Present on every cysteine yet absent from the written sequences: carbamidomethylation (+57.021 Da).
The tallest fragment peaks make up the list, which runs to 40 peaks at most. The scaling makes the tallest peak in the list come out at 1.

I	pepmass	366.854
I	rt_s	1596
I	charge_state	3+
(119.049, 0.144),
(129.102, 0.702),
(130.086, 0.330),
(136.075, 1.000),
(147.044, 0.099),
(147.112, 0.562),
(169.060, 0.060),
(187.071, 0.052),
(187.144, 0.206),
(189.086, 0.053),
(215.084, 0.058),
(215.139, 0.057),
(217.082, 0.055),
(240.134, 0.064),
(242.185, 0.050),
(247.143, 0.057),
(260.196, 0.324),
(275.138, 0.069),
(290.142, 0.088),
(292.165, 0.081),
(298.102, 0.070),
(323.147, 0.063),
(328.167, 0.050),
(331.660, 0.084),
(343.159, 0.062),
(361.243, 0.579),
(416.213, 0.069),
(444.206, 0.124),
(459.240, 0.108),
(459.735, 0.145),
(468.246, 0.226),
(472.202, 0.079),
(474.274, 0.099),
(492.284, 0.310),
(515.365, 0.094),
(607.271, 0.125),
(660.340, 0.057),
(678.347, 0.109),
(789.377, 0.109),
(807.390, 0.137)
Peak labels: 147.112 (y1+ +K), 260.196 (y2+ +L), 361.243 (y3+ +T), 492.284 (y4+ +M), 678.347 (y6+ +GE), 807.390 (y7+ +E), 468.246 (y8++ +K), 292.165 (b2+ +YK), 607.271 (b5+ +EGE), 129.102 (y1-H2O+), 130.086 (y1-NH3+), 242.185 (y2-H2O+), 474.274 (y4-H2O+), 660.340 (y6-H2O+), 789.377 (y7-H2O+), 459.240 (y8-H2O++), 459.735 (y8-NH3++), 275.138 (b2-NH3+), 169.060 (internal EG-H2O), 187.071 (internal EG), 187.144 (internal TL-CO), 215.139 (internal TL), 444.206 (internal KEGE), 136.075 (imm. Y)
Matches: {"YKEGEMTLK": "firm"}
PTMs: none | Intensity explained: 83% | Bond coverage: 7 of 8 | Protein: Proteasome subunit alpha type-4 (PSMA4, P25789) | Species: Homo sapiens | Neutral mass: 1097.540 Da | Order not shown by the fragments: G4-E5

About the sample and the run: The origin of the sample is Homo sapiens. MS2 fragmentation method: HCD.